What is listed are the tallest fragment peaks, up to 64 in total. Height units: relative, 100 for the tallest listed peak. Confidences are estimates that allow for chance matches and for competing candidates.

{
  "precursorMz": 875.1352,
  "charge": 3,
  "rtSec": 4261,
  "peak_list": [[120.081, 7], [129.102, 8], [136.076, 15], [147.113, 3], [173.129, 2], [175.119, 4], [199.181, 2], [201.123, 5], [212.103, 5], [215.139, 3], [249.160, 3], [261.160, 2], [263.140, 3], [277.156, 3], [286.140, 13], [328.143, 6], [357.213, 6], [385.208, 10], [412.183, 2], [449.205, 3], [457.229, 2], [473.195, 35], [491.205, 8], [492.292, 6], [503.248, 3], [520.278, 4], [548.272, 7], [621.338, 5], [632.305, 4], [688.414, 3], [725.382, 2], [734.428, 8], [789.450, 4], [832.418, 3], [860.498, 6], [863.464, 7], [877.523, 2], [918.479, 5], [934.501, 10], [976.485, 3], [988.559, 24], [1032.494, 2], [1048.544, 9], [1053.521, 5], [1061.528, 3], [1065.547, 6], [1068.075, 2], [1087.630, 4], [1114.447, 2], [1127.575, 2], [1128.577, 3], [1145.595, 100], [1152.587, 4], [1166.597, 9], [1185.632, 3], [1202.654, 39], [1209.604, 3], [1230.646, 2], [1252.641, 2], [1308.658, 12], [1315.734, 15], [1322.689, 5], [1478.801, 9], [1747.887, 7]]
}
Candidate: LINHPLTAQVDLYPNAELEGFLR
Estimated confidence: 99%
Chemical formula: C120H187N31O35; Monoisotopic mass: 2622.3806 Da; Precursor mass error: +1.2 ppm; Explained intensity: 60%; Precursor neutral mass: 2622.384 Da; Order taken from the database: L1-L6, T7-A8, E17-L18, G20-L22
Peak labels: imm F 120.081 | imm Y 136.076 | y(1)+ 175.119 | a(2)+ 199.181 | int PN 212.103 | int LT 215.139 | int LY-CO 249.160 | int FL 261.160 | int LY 277.156 | int PNAE 412.183 | y(4)+ 492.292 | y(5)+ 621.338 | b(6)+ 688.414 | b(8)+ 860.498 | y(7)+ 863.464 | y(8)+ 934.501 | b(9)+ 988.559 | y(9)+ 1048.544 | b(10)+ 1087.630 | y(10)-H2O+ 1127.575 | y(10)-NH3+ 1128.577 | y(10)+ 1145.595 | b(11)-NH3+ 1185.632 | b(11)+ 1202.654 | y(11)+ 1308.658 | b(12)+ 1315.734 | b(13)+ 1478.801
Another precursor seems to contribute: DIKFEAQTQLEGVTFEDDVLTVK [z=3] - y(1)+ 147.113 | b(3)+ 357.213 | b(7)+ 832.418 | y(8)+ 918.479 | b(9)+ 1061.528 | y(9)+ 1065.547 | y(10)+ 1166.597 | y(12)+ 1322.689

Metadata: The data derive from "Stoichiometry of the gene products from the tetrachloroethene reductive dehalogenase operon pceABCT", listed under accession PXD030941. Digestion: trypsin. Acquisition was done on Orbitrap Exploris 480.